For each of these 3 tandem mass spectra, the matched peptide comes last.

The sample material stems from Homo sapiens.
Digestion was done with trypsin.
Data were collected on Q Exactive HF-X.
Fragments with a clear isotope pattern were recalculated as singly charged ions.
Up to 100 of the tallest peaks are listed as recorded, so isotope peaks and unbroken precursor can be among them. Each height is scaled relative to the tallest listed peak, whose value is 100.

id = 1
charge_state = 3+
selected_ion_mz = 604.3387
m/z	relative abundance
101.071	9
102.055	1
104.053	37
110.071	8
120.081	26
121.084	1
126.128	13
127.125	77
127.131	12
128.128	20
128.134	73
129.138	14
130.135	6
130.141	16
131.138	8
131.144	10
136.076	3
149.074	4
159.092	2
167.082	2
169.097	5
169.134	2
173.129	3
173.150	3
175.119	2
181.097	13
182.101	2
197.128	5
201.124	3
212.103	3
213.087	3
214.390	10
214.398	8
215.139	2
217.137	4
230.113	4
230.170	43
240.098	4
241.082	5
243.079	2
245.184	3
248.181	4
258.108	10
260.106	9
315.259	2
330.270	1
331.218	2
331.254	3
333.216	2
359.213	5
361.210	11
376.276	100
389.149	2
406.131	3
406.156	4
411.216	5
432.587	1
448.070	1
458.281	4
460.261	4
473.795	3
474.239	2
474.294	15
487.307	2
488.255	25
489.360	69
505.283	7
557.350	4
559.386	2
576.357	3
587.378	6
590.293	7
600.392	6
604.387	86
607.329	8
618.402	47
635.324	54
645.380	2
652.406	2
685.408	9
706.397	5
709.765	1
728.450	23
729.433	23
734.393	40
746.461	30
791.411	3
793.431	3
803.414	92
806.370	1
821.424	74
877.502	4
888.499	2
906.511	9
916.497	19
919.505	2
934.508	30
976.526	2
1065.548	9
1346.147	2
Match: [TMT6plex]-EEFVSLMQELK[TMT6plex]
ID confidence: high, 99%
Other candidates: n/a
Peak annotations:
| m/z | ion |
|---|---|
| 376.276 | y1 |
| 803.414 | b5-H2O |
| 127.125 | reporter ion |
| 821.424 | b5 |
| 128.134 | reporter ion |
| 489.360 | y2 |
| 635.324 | b3 |
| 618.402 | y3 |
| 230.170 | cleaved tag |
| 734.393 | b4 |
| 104.053 | M immonium |
| 746.461 | y4 |
| 934.508 | b6 |
| 120.081 | F immonium |
| 488.255 | b2 |
| 729.433 | y4-NH3 |
| 728.450 | y4-H2O |
| 128.128 | reporter ion |
| 916.497 | b6-H2O |
| 130.141 | reporter ion |
| 129.138 | reporter ion |
| 126.128 | reporter ion |
| 127.131 | reporter ion |
| 131.144 | reporter ion |
| 258.108 | int QE |
| 101.071 | Q immonium |
| 260.106 | int MQ |
| 1065.548 | b7 |
| 906.511 | a6 |
| 607.329 | a3 |
| 131.138 | reporter ion |
| 600.392 | y3-H2O |
| 130.135 | reporter ion |
| 359.213 | b1 |
| 706.397 | a4 |
| 877.502 | y5 |
| 460.261 | a2 |
| 230.113 | int QE-CO |
| 240.098 | int QE-H2O |
| 793.431 | a5 |
| 201.124 | int SL |
| 173.129 | int SL-CO |
| 245.184 | y2 2+ |
| 389.149 | int MQE |
| 331.218 | a1 |
| 102.055 | E immonium |
| 121.084 | F immonium isotope |

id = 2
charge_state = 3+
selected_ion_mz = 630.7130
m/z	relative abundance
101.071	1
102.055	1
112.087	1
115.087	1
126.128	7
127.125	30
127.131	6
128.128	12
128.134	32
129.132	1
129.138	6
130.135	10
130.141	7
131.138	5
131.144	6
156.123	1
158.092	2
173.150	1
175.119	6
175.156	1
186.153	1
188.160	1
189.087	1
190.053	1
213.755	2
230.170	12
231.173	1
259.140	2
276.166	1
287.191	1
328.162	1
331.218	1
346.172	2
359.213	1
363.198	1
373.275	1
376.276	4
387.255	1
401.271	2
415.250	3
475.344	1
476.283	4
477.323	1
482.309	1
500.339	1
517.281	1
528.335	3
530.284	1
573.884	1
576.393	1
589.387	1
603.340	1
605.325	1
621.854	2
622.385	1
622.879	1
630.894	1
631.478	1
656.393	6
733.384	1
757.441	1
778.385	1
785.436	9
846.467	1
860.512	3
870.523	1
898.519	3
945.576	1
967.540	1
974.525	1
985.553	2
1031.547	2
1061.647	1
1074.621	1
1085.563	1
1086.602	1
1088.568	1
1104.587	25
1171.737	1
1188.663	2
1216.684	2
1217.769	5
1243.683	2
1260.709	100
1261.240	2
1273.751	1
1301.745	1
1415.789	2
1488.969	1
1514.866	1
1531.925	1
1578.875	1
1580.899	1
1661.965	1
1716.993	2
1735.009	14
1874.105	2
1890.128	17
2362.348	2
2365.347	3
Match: [TMT6plex]-EASAK[TMT6plex]ENINVK[TMT6plex]
ID confidence: fairly high, 85%
Other candidates: n/a
Peak annotations:
| m/z | ion |
|---|---|
| 128.134 | reporter ion |
| 127.125 | reporter ion |
| 1890.128 | p |
| 230.170 | cleaved tag |
| 128.128 | reporter ion |
| 130.135 | reporter ion |
| 130.141 | reporter ion |
| 126.128 | reporter ion |
| 127.131 | reporter ion |
| 129.138 | reporter ion |
| 131.144 | reporter ion |
| 131.138 | reporter ion |
| 376.276 | y1 |
| 1415.789 | b9 |
| 1188.663 | b7 |
| 359.213 | b1 |
| 589.387 | y3 |
| 1074.621 | b6 |
| 231.173 | cleaved tag isotope |
| 129.132 | reporter ion |
| 1514.866 | b10 |
| 331.218 | a1 |
| 1531.925 | y10 |
| 517.281 | b3 |
| 475.344 | y2 |
| 102.055 | E immonium |
| 1301.745 | b8 |
| 945.576 | b5 |
| 1273.751 | a8 |

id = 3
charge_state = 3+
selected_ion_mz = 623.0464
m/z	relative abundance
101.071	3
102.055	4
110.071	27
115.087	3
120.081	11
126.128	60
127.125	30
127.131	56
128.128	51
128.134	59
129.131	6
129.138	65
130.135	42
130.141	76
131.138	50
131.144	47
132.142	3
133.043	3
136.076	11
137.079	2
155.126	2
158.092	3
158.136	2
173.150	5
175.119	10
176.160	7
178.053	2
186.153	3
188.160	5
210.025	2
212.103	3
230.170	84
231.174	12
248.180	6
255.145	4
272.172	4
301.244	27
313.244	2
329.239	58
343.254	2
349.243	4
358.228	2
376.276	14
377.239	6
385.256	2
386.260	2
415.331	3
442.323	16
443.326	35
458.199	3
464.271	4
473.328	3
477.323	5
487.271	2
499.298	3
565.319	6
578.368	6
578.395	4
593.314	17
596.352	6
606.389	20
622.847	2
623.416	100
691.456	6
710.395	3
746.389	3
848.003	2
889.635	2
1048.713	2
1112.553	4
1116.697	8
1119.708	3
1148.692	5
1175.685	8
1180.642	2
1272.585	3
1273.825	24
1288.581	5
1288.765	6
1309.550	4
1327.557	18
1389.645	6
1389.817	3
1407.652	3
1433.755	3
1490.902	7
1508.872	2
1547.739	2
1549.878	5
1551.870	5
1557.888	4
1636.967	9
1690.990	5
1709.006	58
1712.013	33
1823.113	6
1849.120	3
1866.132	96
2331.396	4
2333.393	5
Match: [TMT6plex]-FSEPQK[TMT6plex]LTTK[TMT6plex] picked at isotope +1
ID confidence: fairly high, 90%
Other candidates: n/a
Peak annotations:
| m/z | ion |
|---|---|
| 1866.132 | p |
| 230.170 | cleaved tag |
| 130.141 | reporter ion |
| 129.138 | reporter ion |
| 126.128 | reporter ion |
| 128.134 | reporter ion |
| 127.131 | reporter ion |
| 128.128 | reporter ion |
| 131.138 | reporter ion |
| 131.144 | reporter ion |
| 130.135 | reporter ion |
| 127.125 | reporter ion |
| 1273.825 | y7 |
| 593.314 | b3 |
| 376.276 | y1 |
| 231.174 | cleaved tag isotope |
| 120.081 | F immonium |
| 1175.685 | b6 |
| 377.239 | b1 |
| 1288.765 | b7 |
| 691.456 | y4 |
| 129.131 | reporter ion |
| 565.319 | a3 |
| 578.368 | y3 |
| 477.323 | y2 |
| 102.055 | E immonium |
| 464.271 | b2 |
| 349.243 | a1 |
| 101.071 | Q immonium |
| 1389.817 | b8 |
| 132.142 | reporter ion isotope |
| 1048.713 | y5 |